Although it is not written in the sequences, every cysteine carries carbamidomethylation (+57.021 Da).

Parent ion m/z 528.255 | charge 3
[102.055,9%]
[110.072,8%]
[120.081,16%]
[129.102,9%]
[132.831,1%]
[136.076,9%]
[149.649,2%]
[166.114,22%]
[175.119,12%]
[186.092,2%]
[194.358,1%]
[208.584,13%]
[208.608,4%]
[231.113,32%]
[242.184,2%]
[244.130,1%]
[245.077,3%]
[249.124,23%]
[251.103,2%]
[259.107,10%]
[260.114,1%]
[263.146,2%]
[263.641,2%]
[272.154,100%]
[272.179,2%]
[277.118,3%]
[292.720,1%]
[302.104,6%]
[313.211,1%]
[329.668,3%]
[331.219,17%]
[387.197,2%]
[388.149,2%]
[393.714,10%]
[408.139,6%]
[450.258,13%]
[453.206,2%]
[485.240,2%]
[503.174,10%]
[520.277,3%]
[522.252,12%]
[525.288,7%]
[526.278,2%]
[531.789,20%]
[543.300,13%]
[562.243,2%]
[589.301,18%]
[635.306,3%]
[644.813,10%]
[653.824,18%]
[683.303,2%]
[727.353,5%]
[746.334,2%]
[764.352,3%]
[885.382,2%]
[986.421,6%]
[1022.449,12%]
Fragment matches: 175.119: y1 | 331.219: y2 | 166.114: y2^2 | 543.300: y4 | 272.154: y4^2 | 329.668: y5^2 | 393.714: y6^2 | 450.258: y7^2 | 531.789: y8^2 | 589.301: y9^2 | 653.824: y10^2 | 727.353: y11^2 | 485.240: y11^3 | 277.118: b2 | 313.211: y2-H2O | 525.288: y4-H2O | 526.278: y4-NH3 | 263.146: y4-H2O^2 | 263.641: y4-NH3^2 | 644.813: y10-H2O^2 | 259.107: b2-H2O | 388.149: b3-H2O | 503.174: b4-H2O | 1022.449: b8-H2O | 102.055: a1 | 249.124: a2 | 522.252: prec-H2O^3 | 242.184: int IK | 244.130: int KD | 245.077: int ED | 408.139: int EDY | 520.277: int DYIK | 120.081: Imm-F | 136.076: Imm-Y
Match: EFEDYIKDPDRR
Chance of being right: 99%
Competing matches: none found
Calculated monoisotopic mass: 1581.7423 Da; Share of listed intensity explained: 78%; Stretches of unproven order: P9-D10

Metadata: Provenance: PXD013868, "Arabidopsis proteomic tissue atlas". Sample organism: Arabidopsis thaliana. Enzyme used for proteolysis: trypsin. Setup: Q Exactive HF, HCD.